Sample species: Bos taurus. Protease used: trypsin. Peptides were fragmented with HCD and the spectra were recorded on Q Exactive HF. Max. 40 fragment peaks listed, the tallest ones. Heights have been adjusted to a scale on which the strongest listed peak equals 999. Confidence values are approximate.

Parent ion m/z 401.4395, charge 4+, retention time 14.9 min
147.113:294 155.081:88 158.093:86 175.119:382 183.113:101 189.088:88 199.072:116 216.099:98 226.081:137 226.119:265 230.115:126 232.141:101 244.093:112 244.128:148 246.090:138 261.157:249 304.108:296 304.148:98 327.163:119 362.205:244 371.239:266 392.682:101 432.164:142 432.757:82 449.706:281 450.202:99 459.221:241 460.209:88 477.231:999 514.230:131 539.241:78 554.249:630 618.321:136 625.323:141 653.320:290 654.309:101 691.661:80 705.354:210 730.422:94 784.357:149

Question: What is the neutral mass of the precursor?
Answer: It comes to 1601.729 Da, via (m/z − 1.00728) × 4.

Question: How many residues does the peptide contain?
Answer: Length: 13 residues.

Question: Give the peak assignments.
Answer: y1 (147.113); y2 (261.157); y3 (362.205); y4 (477.231); b4 (554.249); b5 (653.320); b5^2 (327.163); b6 (784.357); b6^2 (392.682); b7^2 (449.706); b8^2 (514.230); y2-NH3 (244.128); y4-H2O (459.221); y4-NH3 (460.209); y4-H2O^2 (230.115); a5 (625.323); int TN (216.099); int NE-H2O (226.081); int NE (244.093); int MN (246.090)

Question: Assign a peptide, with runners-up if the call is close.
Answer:
#1 MREHVMNEVDTNK, 99%

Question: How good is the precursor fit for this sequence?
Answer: Error in ppm: -0.1 (calculated m/z 401.4395).

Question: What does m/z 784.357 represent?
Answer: The annotation at m/z 784.357 is b6, which stands for the first 6 residues (MREHVM), charge 1+.

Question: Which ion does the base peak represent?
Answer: m/z 477.231, ion y4, the last 4 residues (DTNK), charge 1+.